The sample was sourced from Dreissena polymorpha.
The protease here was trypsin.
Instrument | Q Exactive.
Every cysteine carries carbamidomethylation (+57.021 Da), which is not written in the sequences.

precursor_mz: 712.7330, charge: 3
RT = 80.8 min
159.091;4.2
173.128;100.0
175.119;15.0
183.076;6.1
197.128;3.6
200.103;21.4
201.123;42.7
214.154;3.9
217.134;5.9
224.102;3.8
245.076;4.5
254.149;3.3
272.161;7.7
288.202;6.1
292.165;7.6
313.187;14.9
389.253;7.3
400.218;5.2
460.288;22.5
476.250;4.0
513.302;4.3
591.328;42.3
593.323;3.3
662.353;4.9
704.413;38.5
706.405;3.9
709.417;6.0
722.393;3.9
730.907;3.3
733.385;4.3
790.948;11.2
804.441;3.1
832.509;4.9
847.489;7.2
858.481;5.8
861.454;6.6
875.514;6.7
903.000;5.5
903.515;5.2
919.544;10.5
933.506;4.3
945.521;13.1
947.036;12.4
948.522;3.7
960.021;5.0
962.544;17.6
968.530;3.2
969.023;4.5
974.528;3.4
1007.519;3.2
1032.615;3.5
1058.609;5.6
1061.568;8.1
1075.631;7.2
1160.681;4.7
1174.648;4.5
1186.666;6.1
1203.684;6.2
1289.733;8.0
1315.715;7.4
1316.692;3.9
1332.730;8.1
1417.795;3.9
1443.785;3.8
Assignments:
- y1 +R, 175.119
- y2 +L, 288.202
- y3 +T, 389.253
- y4 +A, 460.288
- y5 +M, 591.328
- y6 +L, 704.413
- y7 +K[+43.0058], 875.514
- y8 +S, 962.544
- y9 +L, 1075.631
- y10 +Q, 1203.684
- y11 +E, 1332.730
- y16++, 968.530
- b2 +TV, 201.123
- b3 +A, 272.161
- b4 +Q, 400.218
- b5 +L, 513.302
- b8 +YKE, 933.506
- b9 +Q, 1061.568
- b10 +L, 1174.648
- y7-NH3, 858.481
- y8-NH3, 945.521
- y9-NH3, 1058.609
- y10-NH3, 1186.666
- y11-NH3, 1315.715
- y16-NH3++, 960.021
- b3-H2O, 254.149
- a2, 173.128
- internal AQ, 200.103
- internal YK, 292.165
- internal AQL, 313.187
- internal AQLY, 476.250
Matches:
#1 TVAQLYKEQLSK[+43.0058]LMATLR: highly likely
Modifications: carbamylation on K12
Molecular formula: C94H162N26O28S
Calculated monoisotopic mass: 2135.1773 Da
Precursor error: -0.0 ppm
Intensity explained: 73%
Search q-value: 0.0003
Measured neutral mass: 2135.177 Da
Order taken from the database: T1-V2, Y6-K7